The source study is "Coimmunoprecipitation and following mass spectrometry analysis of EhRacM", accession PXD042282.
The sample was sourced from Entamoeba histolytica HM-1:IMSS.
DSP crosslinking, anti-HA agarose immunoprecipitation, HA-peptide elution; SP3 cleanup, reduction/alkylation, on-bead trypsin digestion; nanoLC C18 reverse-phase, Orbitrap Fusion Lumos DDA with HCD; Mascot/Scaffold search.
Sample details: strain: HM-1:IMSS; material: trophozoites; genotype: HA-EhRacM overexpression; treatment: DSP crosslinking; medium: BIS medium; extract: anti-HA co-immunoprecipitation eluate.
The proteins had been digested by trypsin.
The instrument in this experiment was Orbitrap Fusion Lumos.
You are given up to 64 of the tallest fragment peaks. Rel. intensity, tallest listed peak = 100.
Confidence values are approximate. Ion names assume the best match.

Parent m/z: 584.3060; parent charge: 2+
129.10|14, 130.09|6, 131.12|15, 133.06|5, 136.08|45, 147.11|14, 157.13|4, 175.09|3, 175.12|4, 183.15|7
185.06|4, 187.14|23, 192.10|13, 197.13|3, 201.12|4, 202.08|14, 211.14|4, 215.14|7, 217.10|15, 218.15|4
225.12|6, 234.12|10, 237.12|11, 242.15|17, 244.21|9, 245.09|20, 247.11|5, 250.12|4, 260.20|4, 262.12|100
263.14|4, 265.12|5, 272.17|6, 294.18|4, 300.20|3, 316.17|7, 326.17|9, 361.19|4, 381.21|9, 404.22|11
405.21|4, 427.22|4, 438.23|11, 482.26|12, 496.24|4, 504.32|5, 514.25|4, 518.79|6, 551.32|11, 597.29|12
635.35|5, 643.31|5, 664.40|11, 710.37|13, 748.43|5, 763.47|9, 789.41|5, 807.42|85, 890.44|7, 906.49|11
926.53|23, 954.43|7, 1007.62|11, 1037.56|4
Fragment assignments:
129.10: y1-H2O+
130.09: y1-NH3+
147.11: y1+
183.15: internal-PI-CO
197.13: internal-VP
211.14: internal-PI
234.12: a2+
245.09: b2-NH3+
262.12: b2+
294.18: y2+
326.17: internal-PID
361.19: b3+
381.21: y3+
404.22: y7++
427.22: internal-PIDT
482.26: y4+
514.25: internal-PIDTS
597.29: y5+
710.37: y6+
789.41: y7-H2O+
807.42: y7+
906.49: y8+
Best hit: FNVPIDTSFK - 99%
Calculated mass: 1166.5972 Da; Mass error: +0.2 ppm; Backbone bonds with an ion: 8 of 9; Protein's organism: Entamoeba histolytica
Likely co-fragmented peptide: IQYVILGYAK (2+, m/z 584.34): y2+ 218.15, b2+ 242.15, b3+ 405.21, y4+ 438.23, y5+ 551.32, y6+ 664.40, y7+ 763.47, y8+ 926.53